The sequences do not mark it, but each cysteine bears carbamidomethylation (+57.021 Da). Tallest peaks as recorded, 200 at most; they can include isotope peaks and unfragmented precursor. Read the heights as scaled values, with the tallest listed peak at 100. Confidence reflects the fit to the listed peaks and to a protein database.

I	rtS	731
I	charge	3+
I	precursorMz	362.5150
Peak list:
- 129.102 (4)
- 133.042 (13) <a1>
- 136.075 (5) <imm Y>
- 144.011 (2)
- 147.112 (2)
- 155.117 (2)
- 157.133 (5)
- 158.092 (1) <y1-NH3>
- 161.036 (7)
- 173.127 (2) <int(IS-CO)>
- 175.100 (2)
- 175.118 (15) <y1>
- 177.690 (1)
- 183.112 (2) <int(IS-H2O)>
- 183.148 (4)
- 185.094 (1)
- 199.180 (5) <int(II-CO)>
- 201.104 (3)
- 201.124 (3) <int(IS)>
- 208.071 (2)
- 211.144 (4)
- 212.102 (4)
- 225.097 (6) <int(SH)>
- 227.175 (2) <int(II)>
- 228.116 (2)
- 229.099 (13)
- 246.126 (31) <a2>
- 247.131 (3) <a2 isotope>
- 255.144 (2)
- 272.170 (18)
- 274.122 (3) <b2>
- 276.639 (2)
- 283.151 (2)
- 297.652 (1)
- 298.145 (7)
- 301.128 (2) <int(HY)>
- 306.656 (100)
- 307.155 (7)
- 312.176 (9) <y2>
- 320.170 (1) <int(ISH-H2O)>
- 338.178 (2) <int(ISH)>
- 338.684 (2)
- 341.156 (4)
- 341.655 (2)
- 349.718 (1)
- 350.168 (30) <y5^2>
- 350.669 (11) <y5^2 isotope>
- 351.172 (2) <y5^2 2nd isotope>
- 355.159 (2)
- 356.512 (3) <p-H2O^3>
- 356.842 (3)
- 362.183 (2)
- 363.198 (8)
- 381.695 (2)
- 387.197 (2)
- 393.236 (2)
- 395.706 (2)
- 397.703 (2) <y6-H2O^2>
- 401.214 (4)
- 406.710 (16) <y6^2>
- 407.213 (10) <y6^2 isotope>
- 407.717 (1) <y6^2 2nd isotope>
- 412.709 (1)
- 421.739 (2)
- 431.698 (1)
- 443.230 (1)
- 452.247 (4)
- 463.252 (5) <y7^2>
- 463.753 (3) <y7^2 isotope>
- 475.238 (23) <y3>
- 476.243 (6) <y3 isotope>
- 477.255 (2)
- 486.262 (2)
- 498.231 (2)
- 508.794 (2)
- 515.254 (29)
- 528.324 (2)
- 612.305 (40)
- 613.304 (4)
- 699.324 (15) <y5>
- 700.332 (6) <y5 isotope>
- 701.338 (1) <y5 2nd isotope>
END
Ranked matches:
1) CIISHYHR, 0.99
Mods: only the fixed ones
Monoisotopic mass: 1084.5236 Da
Precursor mass error: -0.4 ppm
Explained intensity: 43%
Bonds covered: 6 of 7
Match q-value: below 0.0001
Source protein: Zinc finger protein ZPR1 homolog (W03F9.1, O16999)
Location: 194-201
Organism: Caenorhabditis elegans
Residues whose order the peaks leave open: S4-H5

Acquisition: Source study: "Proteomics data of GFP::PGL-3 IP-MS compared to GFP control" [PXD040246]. Sample source (organism): Caenorhabditis elegans. The sample: material: embryos; treatment: heat stress (26 °C); extract: GFP-Trap immunoprecipitation. Proteins were digested with trypsin. Fragmentation by HCD; spectra measured on Orbitrap Exploris 480.